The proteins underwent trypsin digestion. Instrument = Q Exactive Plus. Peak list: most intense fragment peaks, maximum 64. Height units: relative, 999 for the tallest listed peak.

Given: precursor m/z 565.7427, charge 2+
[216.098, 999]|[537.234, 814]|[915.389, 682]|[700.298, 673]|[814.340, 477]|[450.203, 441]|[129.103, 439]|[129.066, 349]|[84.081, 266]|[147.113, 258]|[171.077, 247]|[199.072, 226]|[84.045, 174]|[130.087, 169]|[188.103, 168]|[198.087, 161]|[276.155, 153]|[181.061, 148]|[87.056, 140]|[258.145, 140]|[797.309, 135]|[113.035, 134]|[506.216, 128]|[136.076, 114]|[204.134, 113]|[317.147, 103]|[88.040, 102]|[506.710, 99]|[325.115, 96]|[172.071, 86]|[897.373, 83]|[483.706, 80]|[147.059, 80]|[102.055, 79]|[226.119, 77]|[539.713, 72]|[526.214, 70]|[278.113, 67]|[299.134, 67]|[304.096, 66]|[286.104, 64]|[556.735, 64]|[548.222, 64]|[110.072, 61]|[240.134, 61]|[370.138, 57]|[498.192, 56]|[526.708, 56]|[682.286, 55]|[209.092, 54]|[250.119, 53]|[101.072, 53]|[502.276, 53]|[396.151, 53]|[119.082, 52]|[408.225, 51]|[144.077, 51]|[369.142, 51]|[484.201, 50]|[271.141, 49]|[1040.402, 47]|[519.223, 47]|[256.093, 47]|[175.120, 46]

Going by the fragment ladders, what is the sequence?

The precursor sits at m/z 565.7427 with charge 2+, so the neutral mass is 1129.471 Da.

The y series goes from the C-terminus, and its starting value is water plus a proton (19.018):
y1 147.113: +128.095 = K
y2 276.155: +129.042 = E
y(n) 450.203: +174.048 = a gap consistent with S + S
y(n) 537.234: +87.031 = S
y(n) 700.298: +163.064 = Y
y(n) 814.340: +114.042 = N
y(n) 915.389: +101.049 = T
From: last y ion; to: whole peptide (MH+); difference: 215.09 = a gap consistent with N + T, or Q + S

b ions in order from the N-terminus, measured from a proton (1.007):
b2 216.098: +215.091 = a gap consistent with N + T, or Q + S
b3 317.147: +101.049 = T

So far the sequence reads <215.091>TNYS<174.048>EK, with masses in place of the unread parts.

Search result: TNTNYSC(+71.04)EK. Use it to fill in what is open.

215.091 Da is TN, whose residues add up to 215.091.
174.048 Da is C(+71.04), whose residues add up to 174.046.
Calculated mass 1129.471 Da; observed 1129.471 Da.

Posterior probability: 90%
Fragment matches: imm. E-H2O (84.045); imm. K-NH3 (84.081); imm. N (87.056); imm. E (102.055); y1-H2O (129.103); y1-NH3 (130.087); imm. Y (136.076); y1 (147.113); a2 (188.103); b2-H2O (198.087); b2-NH3 (199.072); b2 (216.098); int. NY-CO (250.119); y2-H2O (258.145); y2 (276.155); int. NY (278.113); b3-H2O (299.134); int. C(+71.04)E (304.096); b3 (317.147); y3 (450.203); y8-H2O(2+) (506.216); y8-NH3(2+) (506.710); y4-H2O (519.223); y4 (537.234); precursor-H2O(2+) (556.735); y5-H2O (682.286); y5 (700.298); y6-NH3 (797.309); y6 (814.340); y7-H2O (897.373); y7 (915.389)